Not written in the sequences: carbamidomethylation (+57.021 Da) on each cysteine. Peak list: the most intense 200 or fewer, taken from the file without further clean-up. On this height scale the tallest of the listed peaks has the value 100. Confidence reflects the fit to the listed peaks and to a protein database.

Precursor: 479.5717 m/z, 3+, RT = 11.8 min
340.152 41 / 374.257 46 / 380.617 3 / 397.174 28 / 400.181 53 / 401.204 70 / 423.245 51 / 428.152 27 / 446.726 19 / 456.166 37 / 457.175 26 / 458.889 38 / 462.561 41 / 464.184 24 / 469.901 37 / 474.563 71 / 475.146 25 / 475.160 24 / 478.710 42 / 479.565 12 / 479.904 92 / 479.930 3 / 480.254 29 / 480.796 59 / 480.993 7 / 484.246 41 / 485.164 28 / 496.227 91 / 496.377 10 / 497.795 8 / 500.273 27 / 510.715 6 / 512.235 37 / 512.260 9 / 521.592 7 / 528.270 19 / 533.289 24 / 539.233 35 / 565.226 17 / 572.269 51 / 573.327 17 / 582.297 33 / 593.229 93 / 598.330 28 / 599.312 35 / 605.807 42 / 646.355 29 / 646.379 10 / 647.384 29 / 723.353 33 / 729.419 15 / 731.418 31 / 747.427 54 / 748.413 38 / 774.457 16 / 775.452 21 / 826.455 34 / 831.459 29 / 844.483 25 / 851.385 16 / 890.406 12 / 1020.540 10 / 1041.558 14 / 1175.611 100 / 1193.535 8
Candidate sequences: {"TCHGHPTLSEAVK": "99%"}
Modifications: only the fixed ones
Calculated monoisotopic mass: 1435.6878 Da
Mass error: +3.8 ppm
Explained intensity: 28%
Bond coverage: 7 of 12
Source protein: Dihydrolipoyl dehydrogenase (CHLRE_18g749847v5, A8J1T4)
Organism: Chlamydomonas reinhardtii
Observed mass: 1435.693 Da
Order taken from the database: T1-C2, H3-G4, E10-K13
Fragment annotation: {"533.289": "y5", "646.379": "y6", "747.427": "y7", "844.483": "y8", "1175.611": "y11", "456.166": "b4", "593.229": "b5", "496.227": "b9^2", "729.419": "y7-H2O", "826.455": "y8-H2O", "1020.540": "y10-H2O", "401.204": "internal LSEA", "528.270": "internal PTLSE"}

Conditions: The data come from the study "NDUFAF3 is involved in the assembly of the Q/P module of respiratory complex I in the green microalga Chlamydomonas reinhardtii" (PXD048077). Organism of origin: Chlamydomonas reinhardtii. The proteins were cleaved with trypsin. Data were collected on Q Exactive.